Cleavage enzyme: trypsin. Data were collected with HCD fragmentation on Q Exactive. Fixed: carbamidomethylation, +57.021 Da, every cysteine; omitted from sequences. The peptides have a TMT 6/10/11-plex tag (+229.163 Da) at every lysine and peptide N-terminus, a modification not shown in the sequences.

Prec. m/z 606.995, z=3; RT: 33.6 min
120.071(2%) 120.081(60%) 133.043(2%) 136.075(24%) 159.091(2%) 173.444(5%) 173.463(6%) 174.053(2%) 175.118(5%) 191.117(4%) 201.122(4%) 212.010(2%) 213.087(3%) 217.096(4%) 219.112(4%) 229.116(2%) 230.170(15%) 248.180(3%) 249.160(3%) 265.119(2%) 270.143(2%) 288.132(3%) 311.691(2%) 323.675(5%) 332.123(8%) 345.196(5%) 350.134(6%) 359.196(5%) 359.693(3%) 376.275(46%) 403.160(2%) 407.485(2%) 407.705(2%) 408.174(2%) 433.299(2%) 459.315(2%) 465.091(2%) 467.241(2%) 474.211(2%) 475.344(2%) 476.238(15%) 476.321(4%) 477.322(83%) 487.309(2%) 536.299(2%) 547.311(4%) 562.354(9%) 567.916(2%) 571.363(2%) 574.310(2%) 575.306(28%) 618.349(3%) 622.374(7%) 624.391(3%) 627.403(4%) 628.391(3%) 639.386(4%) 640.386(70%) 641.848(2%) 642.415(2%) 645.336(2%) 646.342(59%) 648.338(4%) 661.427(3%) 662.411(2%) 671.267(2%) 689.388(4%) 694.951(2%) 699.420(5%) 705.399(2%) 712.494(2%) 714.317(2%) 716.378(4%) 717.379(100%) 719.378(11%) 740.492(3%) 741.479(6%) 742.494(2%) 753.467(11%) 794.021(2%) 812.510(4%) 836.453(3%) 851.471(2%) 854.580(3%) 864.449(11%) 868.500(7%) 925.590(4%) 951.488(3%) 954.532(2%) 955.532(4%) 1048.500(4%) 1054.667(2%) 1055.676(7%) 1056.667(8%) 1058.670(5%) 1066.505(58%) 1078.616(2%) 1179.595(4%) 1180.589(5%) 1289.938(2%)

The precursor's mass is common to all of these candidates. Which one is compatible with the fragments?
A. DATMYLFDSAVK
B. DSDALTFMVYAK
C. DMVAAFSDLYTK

The answer is DMVAAFSDLYTK, option C.

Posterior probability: 99%
Fragment annotation: immonium F (120.081), immonium Y (136.075), AF-28 internal (191.117), DL-28 internal (201.122), AF internal (219.112), DL internal (229.116), whole tag (230.170), YT internal (265.119), y3-18^2+ (311.691), FSD-18 internal (332.123), b1 (345.196), FSD internal (350.134), y1 (376.275), y2-18 (459.315), b2 (476.238), y2 (477.322), a3 (547.311), b3 (575.306), a4 (618.349), y3-18 (622.374), y3 (640.386), b4 (646.342), a5 (689.388), b5 (717.379), y4 (753.467), a6 (836.453), y5-17 (851.471), b6 (864.449), y5 (868.500), b7 (951.488), y6 (955.532), b8-18 (1048.500), b8 (1066.505), b9 (1179.595), b9 iso1 (1180.589)